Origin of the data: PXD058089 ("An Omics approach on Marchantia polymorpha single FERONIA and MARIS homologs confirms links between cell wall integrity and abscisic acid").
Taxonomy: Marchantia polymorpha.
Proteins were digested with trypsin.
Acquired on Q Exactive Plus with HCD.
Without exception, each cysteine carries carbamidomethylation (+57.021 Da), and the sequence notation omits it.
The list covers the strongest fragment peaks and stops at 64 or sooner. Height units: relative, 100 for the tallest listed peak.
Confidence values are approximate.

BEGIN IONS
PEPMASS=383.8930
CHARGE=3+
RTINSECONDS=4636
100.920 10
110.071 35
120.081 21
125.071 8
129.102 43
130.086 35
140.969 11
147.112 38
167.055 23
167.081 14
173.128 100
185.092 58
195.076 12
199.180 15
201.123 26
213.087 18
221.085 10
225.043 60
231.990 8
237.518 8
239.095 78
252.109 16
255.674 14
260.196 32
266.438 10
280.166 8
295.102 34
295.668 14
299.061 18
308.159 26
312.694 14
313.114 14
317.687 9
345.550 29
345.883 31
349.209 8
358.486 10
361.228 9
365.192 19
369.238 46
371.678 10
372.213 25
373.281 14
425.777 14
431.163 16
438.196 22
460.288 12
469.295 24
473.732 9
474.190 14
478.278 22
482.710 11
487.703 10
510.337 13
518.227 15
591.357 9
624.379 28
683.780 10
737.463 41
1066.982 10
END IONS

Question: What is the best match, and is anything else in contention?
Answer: DPSLLNHLLK
Assignment confidence: high

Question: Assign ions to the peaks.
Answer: a2 at 185.092, y6++ at 369.238, y1-H2O at 129.102, y6 at 737.463, y1 at 147.112, y1-NH3 at 130.086, imm. H at 110.071, y2 at 260.196, y9+++ isotope at 345.883, y9+++ at 345.550, y5 at 624.379, y8++ at 469.295, int LLNH at 478.278, int LNH at 365.192, b2 at 213.087, y7++ at 425.777, y5++ at 312.694, y4++ at 255.674, y3 at 373.281, y4 at 510.337, b2-H2O at 195.076, y8-H2O++ at 460.288